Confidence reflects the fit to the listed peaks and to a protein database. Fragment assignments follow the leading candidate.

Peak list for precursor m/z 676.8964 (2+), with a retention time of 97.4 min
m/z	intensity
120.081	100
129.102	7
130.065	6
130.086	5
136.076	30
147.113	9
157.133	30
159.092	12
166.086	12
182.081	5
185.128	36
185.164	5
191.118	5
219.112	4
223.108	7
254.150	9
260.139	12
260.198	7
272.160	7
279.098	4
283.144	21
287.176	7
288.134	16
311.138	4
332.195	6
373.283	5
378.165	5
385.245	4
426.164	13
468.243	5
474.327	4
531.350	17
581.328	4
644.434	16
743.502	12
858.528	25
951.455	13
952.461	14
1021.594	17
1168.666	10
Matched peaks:
y1 +K: 147.113
y2 +I: 260.198
y3 +L: 373.283
y4 +T: 474.327
y5 +G: 531.350
y6 +L: 644.434
y7 +V: 743.502
y8 +D: 858.528
y9 +Y: 1021.594
y10 +F: 1168.666
b2 +LA: 185.128
b3 +F: 332.195
y1-H2O: 129.102
y1-NH3: 130.086
a2: 157.133
int(AF-CO): 191.118
int(AF): 219.112
int(LGT-H2O): 254.150
int(LGT): 272.160
int(YD): 279.098
int(FY-CO): 283.144
int(FY): 311.138
int(YDV): 378.165
int(LGTL): 385.245
int(FYD): 426.164
imm F: 120.081
imm Y: 136.076
Interpretation: LAFYDVLGTLIK
Confidence: very strong, 99%
Mods: none
Calculated mass: 1351.7751 Da
Precursor mass error: +2.3 ppm
Explained intensity: 78%
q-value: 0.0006

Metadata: The specimen is from Drosophila melanogaster. The digest was prepared with trypsin. Measured on Q Exactive (HCD).